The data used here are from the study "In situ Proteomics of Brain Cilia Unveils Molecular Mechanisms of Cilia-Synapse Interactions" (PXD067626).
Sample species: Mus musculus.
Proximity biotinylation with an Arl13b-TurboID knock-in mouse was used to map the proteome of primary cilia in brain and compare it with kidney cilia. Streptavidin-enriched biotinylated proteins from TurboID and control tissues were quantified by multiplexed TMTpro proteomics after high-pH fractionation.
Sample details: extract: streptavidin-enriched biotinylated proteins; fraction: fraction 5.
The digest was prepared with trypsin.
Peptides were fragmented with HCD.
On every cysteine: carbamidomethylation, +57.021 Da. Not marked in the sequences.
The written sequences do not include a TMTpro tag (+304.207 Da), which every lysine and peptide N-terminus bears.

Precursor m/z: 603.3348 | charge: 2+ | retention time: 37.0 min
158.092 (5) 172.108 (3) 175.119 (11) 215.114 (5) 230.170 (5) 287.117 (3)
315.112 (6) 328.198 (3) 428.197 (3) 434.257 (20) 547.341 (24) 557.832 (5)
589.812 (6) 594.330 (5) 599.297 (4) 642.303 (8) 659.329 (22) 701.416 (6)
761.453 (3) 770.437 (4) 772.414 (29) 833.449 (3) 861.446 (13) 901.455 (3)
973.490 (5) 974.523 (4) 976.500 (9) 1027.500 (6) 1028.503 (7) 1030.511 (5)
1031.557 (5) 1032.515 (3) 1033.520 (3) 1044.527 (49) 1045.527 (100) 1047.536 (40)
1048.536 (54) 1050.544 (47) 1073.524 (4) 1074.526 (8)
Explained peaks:
y1 +R 175.119
y6 659.329
y7 +L 772.414
b1 +E 434.257
b2 +L 547.341
b4 +PG 701.416
b5 +C 861.446
b6 +L 974.523
b7 +G 1031.557
y1-NH3 158.092
y2-NH3 215.114
y3-NH3 328.198
y6-NH3 642.303
a5 833.449
parent-H2O 2+ 594.330
int(PGC) 315.112
int(LPGC) 428.197
Top hit: ELPGCLGR
Certainty: 99%
Mods: only the fixed ones
Formula: C45[13C]7H89N13[15N]2O15S
Monoisotopic mass: 1204.6559 Da
Mass error: -0.7 ppm
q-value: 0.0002
Species: Mus musculus
Order taken from the database: P3-G4